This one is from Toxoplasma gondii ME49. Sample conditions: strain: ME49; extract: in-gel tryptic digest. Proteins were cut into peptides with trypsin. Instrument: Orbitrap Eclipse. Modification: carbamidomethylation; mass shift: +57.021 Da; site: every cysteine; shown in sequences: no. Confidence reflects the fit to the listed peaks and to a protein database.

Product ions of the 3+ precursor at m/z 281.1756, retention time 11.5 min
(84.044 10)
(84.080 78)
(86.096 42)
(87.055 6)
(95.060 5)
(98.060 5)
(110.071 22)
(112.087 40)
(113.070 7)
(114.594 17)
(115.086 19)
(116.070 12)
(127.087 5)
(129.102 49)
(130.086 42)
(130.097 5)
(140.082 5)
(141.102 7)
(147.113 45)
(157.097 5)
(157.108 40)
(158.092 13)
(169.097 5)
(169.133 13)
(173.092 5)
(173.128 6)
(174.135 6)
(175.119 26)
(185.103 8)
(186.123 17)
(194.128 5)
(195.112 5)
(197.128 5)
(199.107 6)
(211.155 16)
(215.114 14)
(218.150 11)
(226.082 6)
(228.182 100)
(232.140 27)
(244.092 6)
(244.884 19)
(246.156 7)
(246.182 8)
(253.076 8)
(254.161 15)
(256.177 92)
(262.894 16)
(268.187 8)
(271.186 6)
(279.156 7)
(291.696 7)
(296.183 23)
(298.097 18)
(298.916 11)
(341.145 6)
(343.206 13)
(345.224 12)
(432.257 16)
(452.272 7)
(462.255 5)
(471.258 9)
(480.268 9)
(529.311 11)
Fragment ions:
mz,ion
175.119,y1 +R
232.140,y2 +G
345.224,y3 +L
432.257,y4 +S
529.311,y5 +P
343.206,y6²⁺ +R
157.108,b2²⁺ +RR
158.092,y1-NH3
215.114,y2-NH3
296.183,b2-NH3
480.268,b4-NH3
86.096,imm. L/I
112.087,imm. R-NH3
Shortlist:
1. RRPSLGR 0.99
Modifications: none | Theoretical neutral mass: 840.5042 Da